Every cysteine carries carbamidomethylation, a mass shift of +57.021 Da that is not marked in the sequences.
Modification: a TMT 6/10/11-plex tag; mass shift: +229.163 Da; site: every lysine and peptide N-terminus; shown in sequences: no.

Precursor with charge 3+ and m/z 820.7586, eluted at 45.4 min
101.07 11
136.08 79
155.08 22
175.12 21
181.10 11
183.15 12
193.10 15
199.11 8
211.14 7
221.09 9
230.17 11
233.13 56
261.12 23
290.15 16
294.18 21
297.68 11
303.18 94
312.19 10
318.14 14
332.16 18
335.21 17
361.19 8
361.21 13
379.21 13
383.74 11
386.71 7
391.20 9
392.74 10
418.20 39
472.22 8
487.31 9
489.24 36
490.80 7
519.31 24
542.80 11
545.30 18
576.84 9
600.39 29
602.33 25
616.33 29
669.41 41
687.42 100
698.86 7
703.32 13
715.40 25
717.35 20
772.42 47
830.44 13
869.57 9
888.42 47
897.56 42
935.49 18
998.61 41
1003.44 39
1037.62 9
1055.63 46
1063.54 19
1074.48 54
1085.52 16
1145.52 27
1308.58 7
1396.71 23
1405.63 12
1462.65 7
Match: IGSLSPLTGPYAADGNDIAN(deam)GAR
Probability: 99%
Alternative assignments: none
PTMs: deamidation on N20; Precursor error: +1.8 ppm; Matched intensity: 71%; Cleavages seen: 17 of 22; Protein match: Branched-chain amino acid ABC transporter substrate-binding protein (DQK91_04950, A0A6P1ZNW6); Protein's organism: Oceanidesulfovibrio marinus
Fragment matches:
imm. Y 136.08
GP internal 155.08
y1 175.12
PL-CO internal 183.15
PL internal 211.14
whole tag 230.17
PY-CO internal 233.13
PY internal 261.12
PLT-H2O internal 294.18
y3 303.18
PLT internal 312.19
GPY internal 318.14
PYA internal 332.16
y4 418.20
y5-NH3 472.22
b3 487.31
y5 489.24
b4 600.39
y6 602.33
b5-H2O 669.41
b5 687.42
y14++ 703.32
y7 717.35
a7 869.57
y9 888.42
b7 897.56
b8 998.61
y10 1003.44
b9-H2O 1037.62
b9 1055.63
y11 1074.48
y12 1145.52
y13 1308.58
y14 1405.63
y15 1462.65

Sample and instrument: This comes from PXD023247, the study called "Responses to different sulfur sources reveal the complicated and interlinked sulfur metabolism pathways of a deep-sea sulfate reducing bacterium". This sample is of Oceanidesulfovibrio marinus origin. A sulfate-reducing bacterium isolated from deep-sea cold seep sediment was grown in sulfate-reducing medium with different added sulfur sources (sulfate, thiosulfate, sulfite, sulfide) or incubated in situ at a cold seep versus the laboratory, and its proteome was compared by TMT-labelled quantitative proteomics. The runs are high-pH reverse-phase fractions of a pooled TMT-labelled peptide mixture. The sample: run type: fraction series; strain: CS1; material: cells. Proteins were digested with trypsin. Fragmentation: HCD; instrument: Q Exactive Plus.